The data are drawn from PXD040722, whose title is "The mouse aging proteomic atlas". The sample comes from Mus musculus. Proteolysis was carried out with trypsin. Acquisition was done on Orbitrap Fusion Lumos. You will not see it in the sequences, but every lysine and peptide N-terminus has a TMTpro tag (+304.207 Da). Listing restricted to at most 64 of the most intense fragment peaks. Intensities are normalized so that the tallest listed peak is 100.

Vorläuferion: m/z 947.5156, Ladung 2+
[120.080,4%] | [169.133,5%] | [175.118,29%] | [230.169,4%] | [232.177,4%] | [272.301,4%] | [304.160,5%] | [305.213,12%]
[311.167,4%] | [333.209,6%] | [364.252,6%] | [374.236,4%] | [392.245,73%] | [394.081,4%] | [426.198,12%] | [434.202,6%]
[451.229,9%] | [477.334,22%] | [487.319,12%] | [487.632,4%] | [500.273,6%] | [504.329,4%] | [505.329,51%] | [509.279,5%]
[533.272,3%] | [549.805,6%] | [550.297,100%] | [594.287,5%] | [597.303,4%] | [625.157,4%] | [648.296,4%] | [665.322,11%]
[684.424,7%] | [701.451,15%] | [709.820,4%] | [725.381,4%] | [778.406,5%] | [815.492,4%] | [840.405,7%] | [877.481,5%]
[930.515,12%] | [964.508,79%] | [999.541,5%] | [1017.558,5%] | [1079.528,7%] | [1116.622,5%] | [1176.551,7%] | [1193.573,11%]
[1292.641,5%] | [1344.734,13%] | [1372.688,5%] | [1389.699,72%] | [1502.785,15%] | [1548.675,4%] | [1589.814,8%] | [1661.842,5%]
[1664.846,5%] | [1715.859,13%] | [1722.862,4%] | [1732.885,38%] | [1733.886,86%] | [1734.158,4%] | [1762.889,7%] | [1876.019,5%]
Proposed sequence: SLPVNDSVLDVFER
P(correct): 99%
Calculated monoisotopic mass: 1893.0168 Da | Mass error: -0.1 ppm | Source protein: Complement component C8 gamma chain (C8g, Q8VCG4) | Location: 154-167 | Residues the ladder does not order: none
Assignments: imm F (120.08), y(1) (175.12), y(2) (304.16), cleaved tag (305.21), a(1) (364.25), b(1) (392.25), internal-PVND (426.20), y(3)-NH3 (434.20), y(3) (451.23), a(2) (477.33), b(2)-H2O (487.32), b(2) (505.33), y(4)-NH3 (533.27), y(4) (550.30), y(5)-NH3 (648.30), y(5) (665.32), b(4) (701.45), y(6) (778.41), b(5) (815.49), y(7) (877.48), b(6) (930.52), y(8) (964.51), b(7)-H2O (999.54), b(7) (1017.56), y(9) (1079.53), b(8) (1116.62), y(10)-NH3 (1176.55), y(10) (1193.57), y(11) (1292.64), b(10) (1344.73), y(12)-NH3 (1372.69), y(12) (1389.70), y(13) (1502.79)